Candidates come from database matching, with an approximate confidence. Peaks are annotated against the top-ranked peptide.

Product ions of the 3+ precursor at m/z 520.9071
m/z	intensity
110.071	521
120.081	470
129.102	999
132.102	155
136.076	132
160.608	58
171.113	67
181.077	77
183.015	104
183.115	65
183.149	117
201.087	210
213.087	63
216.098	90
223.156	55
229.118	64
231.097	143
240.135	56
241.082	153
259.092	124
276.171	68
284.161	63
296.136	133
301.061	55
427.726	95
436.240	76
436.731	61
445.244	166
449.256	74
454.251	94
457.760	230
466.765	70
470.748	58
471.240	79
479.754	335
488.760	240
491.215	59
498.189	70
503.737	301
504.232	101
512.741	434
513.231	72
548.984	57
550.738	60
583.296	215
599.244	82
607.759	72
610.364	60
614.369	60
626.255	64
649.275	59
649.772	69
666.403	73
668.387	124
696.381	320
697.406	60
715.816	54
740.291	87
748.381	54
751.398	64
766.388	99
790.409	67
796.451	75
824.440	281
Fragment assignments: y_1 +L = 132.102, b_3 +SAH = 296.136, b_5 +SD = 498.189, b_6 +Q = 626.255, b_7 +N = 740.291, b_10(2+) +KMT = 550.738, b_11(2+) +N = 607.759, y_2-NH3 = 229.118, b_9-H2O(2+) = 491.215, b_11-NH3(2+) = 599.244, b_12-H2O(2+) = 649.275, b_12-NH3(2+) = 649.772, imm. H = 110.071
Potential peptides:
#1 SAHSDQNKMTNTNL (0.99)
Modifications: none
Elemental formula: C61H101N21O25S
Calculated monoisotopic mass: 1559.6998 Da
Precursor error: -0.2 ppm
Matched intensity: 17%
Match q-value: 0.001
Source protein: Rho GTPase-activating protein 1 (ARHGAP1, Q07960)
Taxon: Homo sapiens

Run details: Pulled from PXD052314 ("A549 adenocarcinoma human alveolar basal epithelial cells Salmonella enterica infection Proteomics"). Species in the dataset: Escherichia coli and Homo sapiens. Conditions of this sample: strain: A549; material: cells. The analysis was done without digesting the sample with a protease. Fragmentation by HCD; spectra measured on Orbitrap Exploris 480.